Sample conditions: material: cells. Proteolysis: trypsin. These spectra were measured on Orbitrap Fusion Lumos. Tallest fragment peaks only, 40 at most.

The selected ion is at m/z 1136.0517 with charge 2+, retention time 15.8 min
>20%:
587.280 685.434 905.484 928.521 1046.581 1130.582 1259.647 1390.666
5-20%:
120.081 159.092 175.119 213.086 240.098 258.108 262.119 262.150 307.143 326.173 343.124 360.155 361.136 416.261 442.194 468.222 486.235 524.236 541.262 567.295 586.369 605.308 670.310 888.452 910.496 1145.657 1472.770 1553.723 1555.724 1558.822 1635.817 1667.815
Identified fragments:
y1+ +R	175.119
y3+ +QL	416.261
y5+ +GI	586.369
y6+ +V	685.434
y8+ +QD	928.521
y10+ +SD	1130.582
y12+ +ME	1390.666
y13+ +Y	1553.723
b2-H2O+	213.086
b3-H2O+	360.155
b5-H2O+	587.280
internal FN	262.119
F immonium	120.081
Candidate: ETFNLLYMESDQDVGIQLR [very high, 99%]
PTMs: none
Monoisotopic mass: 2270.0889 Da
Precursor error: -0.0 ppm
Intensity explained: 38%
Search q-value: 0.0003
Order not fixed by the main ion series: E1-L6, M8-E9, S10-D11, Q12-D13, G15-I16, Q17-L18